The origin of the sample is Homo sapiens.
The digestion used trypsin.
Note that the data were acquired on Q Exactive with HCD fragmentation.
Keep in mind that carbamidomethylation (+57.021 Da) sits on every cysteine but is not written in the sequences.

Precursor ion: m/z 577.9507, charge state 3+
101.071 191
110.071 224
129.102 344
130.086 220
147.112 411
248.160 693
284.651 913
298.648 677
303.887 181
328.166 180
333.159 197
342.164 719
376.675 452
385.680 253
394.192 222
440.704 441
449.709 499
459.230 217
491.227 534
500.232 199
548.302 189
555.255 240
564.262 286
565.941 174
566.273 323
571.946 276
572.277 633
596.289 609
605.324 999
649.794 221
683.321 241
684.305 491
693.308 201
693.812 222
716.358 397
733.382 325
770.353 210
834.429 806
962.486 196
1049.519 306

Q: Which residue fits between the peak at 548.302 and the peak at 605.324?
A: A difference of 57.022 is observed; it matches glycine (G), residue mass 57.021.

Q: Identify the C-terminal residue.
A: K (lysine).

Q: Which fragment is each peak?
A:
m/z 147.11: y1
m/z 248.16: y2
m/z 548.30: y6
m/z 605.32: y7
m/z 733.38: y8
m/z 834.43: y9
m/z 962.49: y10
m/z 1049.52: y11
m/z 459.23: b5
m/z 596.29: b6
m/z 298.65: b6^2+
m/z 683.32: b7
m/z 342.16: b7^2+
m/z 770.35: b8
m/z 385.68: b8^2+
m/z 449.71: b9^2+
m/z 500.23: b10^2+
m/z 564.26: b11^2+
m/z 649.79: b14^2+
m/z 693.31: b15^2+
m/z 129.10: y1-H2O
m/z 130.09: y1-NH3
m/z 716.36: y8-NH3
m/z 333.16: b7-H2O^2+
m/z 376.68: b8-H2O^2+
m/z 440.70: b9-H2O^2+
m/z 491.23: b10-H2O^2+
m/z 555.26: b11-H2O^2+
m/z 684.31: b15-H2O^2+
m/z 571.95: precursor-H2O^3+
m/z 572.28: precursor-NH3^3+
m/z 101.07: Imm-Q
m/z 110.07: Imm-H
m/z 693.81: b15^2+ isotope

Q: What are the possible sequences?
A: GRASSHSSQTQGGGSVTK (high)

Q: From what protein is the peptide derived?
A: Prelamin-A/C (LMNA, P02545), residues 400 to 417.

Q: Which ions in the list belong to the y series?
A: y1, y2, y6, y7, y8, y9, y10 and y11.

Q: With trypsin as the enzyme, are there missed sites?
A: 1 missed, following R2.